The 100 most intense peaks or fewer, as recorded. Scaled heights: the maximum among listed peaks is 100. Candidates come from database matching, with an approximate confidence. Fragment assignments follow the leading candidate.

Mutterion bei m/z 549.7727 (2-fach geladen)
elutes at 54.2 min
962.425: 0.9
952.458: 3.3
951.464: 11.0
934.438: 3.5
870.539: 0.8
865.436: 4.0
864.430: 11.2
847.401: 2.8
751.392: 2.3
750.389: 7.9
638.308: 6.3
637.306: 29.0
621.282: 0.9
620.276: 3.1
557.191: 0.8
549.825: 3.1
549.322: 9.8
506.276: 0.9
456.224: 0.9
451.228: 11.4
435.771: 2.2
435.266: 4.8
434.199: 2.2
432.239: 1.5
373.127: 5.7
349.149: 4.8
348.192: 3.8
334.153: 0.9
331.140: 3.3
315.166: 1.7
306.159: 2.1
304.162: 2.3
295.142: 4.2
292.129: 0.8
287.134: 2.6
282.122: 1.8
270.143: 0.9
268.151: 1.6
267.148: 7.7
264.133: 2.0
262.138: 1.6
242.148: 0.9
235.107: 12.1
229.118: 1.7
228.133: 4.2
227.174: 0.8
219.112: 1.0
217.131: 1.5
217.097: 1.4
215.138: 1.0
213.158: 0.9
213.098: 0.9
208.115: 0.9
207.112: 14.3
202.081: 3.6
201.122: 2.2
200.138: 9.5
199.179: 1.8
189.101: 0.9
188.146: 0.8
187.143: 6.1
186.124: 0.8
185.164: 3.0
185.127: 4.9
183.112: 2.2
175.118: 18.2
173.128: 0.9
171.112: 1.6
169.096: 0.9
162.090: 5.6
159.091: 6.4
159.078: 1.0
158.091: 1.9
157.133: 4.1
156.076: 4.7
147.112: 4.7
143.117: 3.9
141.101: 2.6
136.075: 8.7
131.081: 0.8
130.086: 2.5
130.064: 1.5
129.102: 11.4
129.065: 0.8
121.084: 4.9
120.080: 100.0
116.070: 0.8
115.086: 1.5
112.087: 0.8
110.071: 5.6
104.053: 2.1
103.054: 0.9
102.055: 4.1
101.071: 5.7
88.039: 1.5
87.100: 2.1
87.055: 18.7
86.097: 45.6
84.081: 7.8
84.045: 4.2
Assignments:
m/z 175.118: y1
m/z 304.162: y2
m/z 451.228: y3
m/z 637.306: y4
m/z 750.389: y5
m/z 864.430: y6
m/z 951.464: y7
m/z 235.107: b2
m/z 349.149: b3
m/z 158.091: y1-NH3
m/z 287.134: y2-NH3
m/z 434.199: y3-NH3
m/z 620.276: y4-NH3
m/z 847.401: y6-NH3
m/z 934.438: y7-NH3
m/z 217.097: b2-H2O
m/z 331.140: b3-H2O
m/z 207.112: a2
m/z 200.138: internal NI-CO
m/z 202.081: internal SN
m/z 228.133: internal NI
m/z 306.159: internal WF-CO
m/z 315.166: internal SNI
m/z 334.153: internal WF
m/z 84.045: Imm-E-H2O
m/z 86.097: Imm-L/I
m/z 87.055: Imm-N
m/z 102.055: Imm-E
m/z 112.087: Imm-R-NH3
m/z 120.080: Imm-F
m/z 159.091: Imm-W
m/z 87.100: Imm-L/I M+1
m/z 121.084: Imm-F M+1
m/z 208.115: a2 M+1
m/z 621.282: y4-NH3 M+1
m/z 638.308: y4 M+1
m/z 751.392: y5 M+1
m/z 865.436: y6 M+1
Top hit: FSNIWFER (99%)
Calculated monoisotopic mass: 1097.5294 Da
Matched intensity: 68%
Bonds covered: 7 of 7
From protein: glucose-6-phosphate dehydrogenase (NADP(+)) (PTTT1_LOCUS6540, A0A8J9SF51)
Measured neutral mass: 1097.531 Da
Order taken from the database: none

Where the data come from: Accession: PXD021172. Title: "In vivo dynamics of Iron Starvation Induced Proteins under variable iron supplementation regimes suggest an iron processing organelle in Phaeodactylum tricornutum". Source species: Phaeodactylum tricornutum. Experimental condition: material: cells. Proteins were subjected to digestion with trypsin. The instrument in this experiment was Q Exactive Plus.